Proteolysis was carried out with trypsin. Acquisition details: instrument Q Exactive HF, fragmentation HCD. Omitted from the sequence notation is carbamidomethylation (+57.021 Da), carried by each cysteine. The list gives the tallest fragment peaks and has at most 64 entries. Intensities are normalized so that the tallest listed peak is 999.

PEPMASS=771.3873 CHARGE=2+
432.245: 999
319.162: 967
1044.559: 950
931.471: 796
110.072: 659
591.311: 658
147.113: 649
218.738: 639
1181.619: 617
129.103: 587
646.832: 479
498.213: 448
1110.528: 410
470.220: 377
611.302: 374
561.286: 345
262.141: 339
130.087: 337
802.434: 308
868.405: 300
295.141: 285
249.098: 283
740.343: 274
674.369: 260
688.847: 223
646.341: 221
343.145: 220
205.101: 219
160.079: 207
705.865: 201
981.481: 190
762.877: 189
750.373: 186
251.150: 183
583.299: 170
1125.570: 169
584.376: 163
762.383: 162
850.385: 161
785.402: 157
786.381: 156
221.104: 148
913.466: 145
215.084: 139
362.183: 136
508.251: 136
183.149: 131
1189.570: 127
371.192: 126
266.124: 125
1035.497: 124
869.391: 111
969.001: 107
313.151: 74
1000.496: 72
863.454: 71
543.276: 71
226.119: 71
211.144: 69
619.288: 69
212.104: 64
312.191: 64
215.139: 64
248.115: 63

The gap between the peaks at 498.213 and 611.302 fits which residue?
The gap comes to 113.089. The residue that fits is leucine or isoleucine (L/I), residue mass 113.084.

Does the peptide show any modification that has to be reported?
Modifications to report: none.

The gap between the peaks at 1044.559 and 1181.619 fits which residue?
Gap of 137.060 observed, consistent with residue mass 137.059 for histidine (H).

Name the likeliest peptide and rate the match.
MTQHLEQLELGDK [secure, 99%]

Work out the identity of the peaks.
Imm-H 110.072
y1-H2O 129.103
y1-NH3 130.087
y1 147.113
a2 205.101
b2-H2O 215.084
HL internal 251.150
y2 262.141
QH internal 266.124
y3 319.162
b3-H2O 343.145
LEQ internal 371.192
y4 432.245
a4 470.220
b4 498.213
QHLE internal 508.251
y5-H2O 543.276
y5 561.286
a5 583.299
y10^2 591.311
b5 611.302
y11-H2O^2 646.341
y11-NH3^2 646.832
y6 674.369
y12^2 705.865
b6 740.343
parent-H2O^2 762.383
parent-NH3^2 762.877
y7-NH3 785.402
y7 802.434
b7-H2O 850.385
b7 868.405
y8-H2O 913.466
y8 931.471
b8 981.481
y9 1044.559
b9 1110.528
y10 1181.619

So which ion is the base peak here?
m/z 432.245 is due to y4, that is, the last 4 residues (LGDK), charge 1+.

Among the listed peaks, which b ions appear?
b4, b5, b6, b7, b8 and b9.